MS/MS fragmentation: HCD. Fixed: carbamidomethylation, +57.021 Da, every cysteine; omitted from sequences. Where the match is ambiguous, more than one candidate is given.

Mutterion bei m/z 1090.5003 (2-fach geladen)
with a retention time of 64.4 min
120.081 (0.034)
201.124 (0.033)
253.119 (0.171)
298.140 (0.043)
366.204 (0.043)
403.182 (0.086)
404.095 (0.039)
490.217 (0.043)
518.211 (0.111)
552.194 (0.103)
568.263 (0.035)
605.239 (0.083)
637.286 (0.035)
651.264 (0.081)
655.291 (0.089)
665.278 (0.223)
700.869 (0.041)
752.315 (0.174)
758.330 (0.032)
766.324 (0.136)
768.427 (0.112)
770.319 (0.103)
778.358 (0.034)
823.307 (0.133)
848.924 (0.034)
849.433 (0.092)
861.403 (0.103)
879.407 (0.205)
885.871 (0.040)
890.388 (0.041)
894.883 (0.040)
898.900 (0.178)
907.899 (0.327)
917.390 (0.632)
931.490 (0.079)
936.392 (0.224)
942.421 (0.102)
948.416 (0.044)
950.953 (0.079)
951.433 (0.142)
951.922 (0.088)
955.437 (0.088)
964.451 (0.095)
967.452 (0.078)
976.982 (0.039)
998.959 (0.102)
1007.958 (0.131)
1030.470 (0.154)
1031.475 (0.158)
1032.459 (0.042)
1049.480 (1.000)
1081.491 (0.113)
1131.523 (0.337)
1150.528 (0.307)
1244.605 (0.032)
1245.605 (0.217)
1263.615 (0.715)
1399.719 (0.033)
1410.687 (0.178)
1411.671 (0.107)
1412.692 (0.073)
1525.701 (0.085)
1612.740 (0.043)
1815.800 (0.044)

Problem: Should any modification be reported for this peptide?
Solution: Negative.

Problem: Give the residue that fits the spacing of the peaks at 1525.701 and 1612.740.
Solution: The difference is 87.039, which corresponds to serine (S), residue mass 87.032.

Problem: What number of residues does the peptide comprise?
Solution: The peptide has 19 residues.

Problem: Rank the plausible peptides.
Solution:
#1 YKDEDGDLITIFDSSDLSF: confident

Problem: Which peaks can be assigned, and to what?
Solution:
253.119 → y2
366.204 → y3
568.263 → y5
655.291 → y6
770.319 → y7
917.390 → y8
1030.470 → y9
1131.523 → y10
1244.605 → y11
651.264 → b5
823.307 → b7
936.392 → b8
1049.480 → b9
1150.528 → b10
1263.615 → b11
1410.687 → b12
1525.701 → b13
1612.740 → b14
907.899 → b16(2+)
964.451 → b17(2+)
1007.958 → b18(2+)
637.286 → y6-H2O
752.315 → y7-H2O
1031.475 → b9-H2O
1032.459 → b9-NH3
1245.605 → b11-H2O
898.900 → b16-H2O(2+)
955.437 → b17-H2O(2+)
998.959 → b18-H2O(2+)
1081.491 → prec-H2O(2+)
201.124 → LS internal
403.182 → SSDL internal
120.081 → imm F

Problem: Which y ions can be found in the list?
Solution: y2, y3, y5, y6, y7, y8, y9, y10 and y11.

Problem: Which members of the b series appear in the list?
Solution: b5, b7, b8, b9, b10, b11, b12, b13, b14, b16, b17 and b18.

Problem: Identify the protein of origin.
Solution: Protein TFG (TFG, Q92734), residues 58 to 76.